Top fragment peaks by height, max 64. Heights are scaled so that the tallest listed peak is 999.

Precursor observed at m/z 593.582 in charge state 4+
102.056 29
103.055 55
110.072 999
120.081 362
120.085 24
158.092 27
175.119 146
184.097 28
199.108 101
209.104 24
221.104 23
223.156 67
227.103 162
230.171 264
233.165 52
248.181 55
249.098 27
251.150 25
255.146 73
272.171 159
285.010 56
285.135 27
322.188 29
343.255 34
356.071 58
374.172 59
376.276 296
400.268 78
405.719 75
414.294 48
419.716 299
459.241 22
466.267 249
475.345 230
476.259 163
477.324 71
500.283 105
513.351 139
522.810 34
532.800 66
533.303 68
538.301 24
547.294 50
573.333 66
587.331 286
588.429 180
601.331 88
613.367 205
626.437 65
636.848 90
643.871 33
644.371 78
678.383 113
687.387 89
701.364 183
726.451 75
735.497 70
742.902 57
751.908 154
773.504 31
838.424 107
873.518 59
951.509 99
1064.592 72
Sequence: (tmt)-LNEDHLLHAPEFIIK(succ)PR
How sure: high
Modifications: a TMT 6/10/11-plex tag on the N-terminus and succinylation on K15 | Chemical formula: C106[13C]4H172N27[15N]O30 | Backbone bonds with an ion: 13 of 16 | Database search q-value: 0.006 | Protein's organism: Mus musculus | Measured neutral mass: 2370.299 Da | Order not fixed by the main ion series: N2-D4, P10-E11
Identified fragments: 102.056 imm(E), 110.072 imm(H), 120.081 imm(F), 158.092 y1-NH3+, 175.119 y1+, 199.108 int PE-CO, 209.104 int HA, 223.156 int HL-CO, 227.103 int PE, 230.171 whole tag, 251.150 int HL, 255.146 y2-NH3+, 272.171 y2+, 322.188 int LHA, 343.255 b1+, 374.172 int PEF, 419.716 b5++, 476.259 b6++, 500.283 y3+, 532.800 b7++, 533.303 b7++ iso1, 601.331 b8++, 613.367 y4+, 636.848 b9++, 701.364 b4+, 726.451 y5+, 838.424 b5+, 873.518 y6+, 951.509 b6+, 1064.592 b7+

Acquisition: Taxonomy: Mus musculus. Digestion protease: trypsin. These are HCD spectra acquired on Q Exactive.